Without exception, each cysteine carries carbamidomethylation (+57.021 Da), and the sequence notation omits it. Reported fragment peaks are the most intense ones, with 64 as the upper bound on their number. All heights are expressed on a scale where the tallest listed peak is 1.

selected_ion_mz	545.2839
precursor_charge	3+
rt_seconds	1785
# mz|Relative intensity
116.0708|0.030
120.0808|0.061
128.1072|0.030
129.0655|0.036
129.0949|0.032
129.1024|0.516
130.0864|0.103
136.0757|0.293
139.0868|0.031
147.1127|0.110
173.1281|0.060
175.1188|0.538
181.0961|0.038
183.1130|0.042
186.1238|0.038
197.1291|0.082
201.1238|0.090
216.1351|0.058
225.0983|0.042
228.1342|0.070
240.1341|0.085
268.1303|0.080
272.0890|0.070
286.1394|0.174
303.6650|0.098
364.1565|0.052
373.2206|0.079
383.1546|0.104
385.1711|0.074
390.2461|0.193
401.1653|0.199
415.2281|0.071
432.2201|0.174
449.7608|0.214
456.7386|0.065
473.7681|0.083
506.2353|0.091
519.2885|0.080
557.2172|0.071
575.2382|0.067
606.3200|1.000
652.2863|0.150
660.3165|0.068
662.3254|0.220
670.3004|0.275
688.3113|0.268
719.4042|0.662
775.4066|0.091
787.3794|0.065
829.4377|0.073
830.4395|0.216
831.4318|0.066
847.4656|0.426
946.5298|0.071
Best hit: (fo)-EKDSSLVQLSESKR (fairly high, 85%) or something unlisted (very low, 15%)
Modified residues: formylation on the N-terminus
Elemental formula: C67H116N20O27
Theoretical neutral mass: 1632.8319 Da
Bonds covered: 9 of 13
Source protein: Calcium-binding and coiled-coil domain-containing protein 1 (CALCOCO1, Q9P1Z2)
Location: 457-470
Organism: Homo sapiens
Neutral mass: 1632.830 Da
Order taken from the database: E1-K2, S4-L6, S12-K13
Matched peaks: 173.1281 -> internal SL-CO, 175.1188 -> y1, 183.1130 -> internal SL-H2O, 201.1238 -> internal SL, 216.1351 -> internal SK, 228.1342 -> internal VQ, 268.1303 -> b2-H2O, 286.1394 -> b2, 303.6650 -> y5^2+, 373.2206 -> y3-NH3, 383.1546 -> b3-H2O, 390.2461 -> y3, 401.1653 -> b3, 415.2281 -> y7-H2O^2+, 473.7681 -> y8^2+, 519.2885 -> y4, 557.2172 -> b5-H2O, 606.3200 -> y5, 660.3165 -> a6, 670.3004 -> b6-H2O, 688.3113 -> b6, 719.4042 -> y6, 787.3794 -> b7, 830.4395 -> y7-NH3, 847.4656 -> y7, 946.5298 -> y8

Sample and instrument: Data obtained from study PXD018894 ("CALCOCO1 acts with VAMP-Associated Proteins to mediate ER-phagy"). Species of origin: Homo sapiens. The digest was prepared with trypsin. The peptide ions were fragmented by HCD; the mass spectrometer was Q Exactive.